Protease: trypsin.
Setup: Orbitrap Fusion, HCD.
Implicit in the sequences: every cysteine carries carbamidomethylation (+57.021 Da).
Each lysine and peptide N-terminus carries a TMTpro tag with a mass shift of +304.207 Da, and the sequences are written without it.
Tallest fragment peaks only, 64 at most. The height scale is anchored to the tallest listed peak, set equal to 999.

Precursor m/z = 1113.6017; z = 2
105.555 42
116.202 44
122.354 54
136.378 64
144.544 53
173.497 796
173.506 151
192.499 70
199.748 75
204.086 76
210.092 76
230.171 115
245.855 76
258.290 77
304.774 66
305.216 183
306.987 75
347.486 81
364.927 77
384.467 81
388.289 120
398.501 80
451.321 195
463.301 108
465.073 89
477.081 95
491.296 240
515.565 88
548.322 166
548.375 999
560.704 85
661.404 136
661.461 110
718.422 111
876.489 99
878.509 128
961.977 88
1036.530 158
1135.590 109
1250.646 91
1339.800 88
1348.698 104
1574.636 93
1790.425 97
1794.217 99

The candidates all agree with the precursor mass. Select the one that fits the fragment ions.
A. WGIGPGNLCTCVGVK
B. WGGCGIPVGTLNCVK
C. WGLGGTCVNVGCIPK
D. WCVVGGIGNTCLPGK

It's C: WGLGGTCVNVGCIPK.

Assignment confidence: 0.99
Ion assignments:
305.216,whole tag
451.321,y1
463.301,a1
491.296,b1
548.322,b2
548.375,y2
661.404,b3
661.461,y3
718.422,b4
876.489,b6
878.509,y5
1036.530,b7
1135.590,b8
1348.698,b10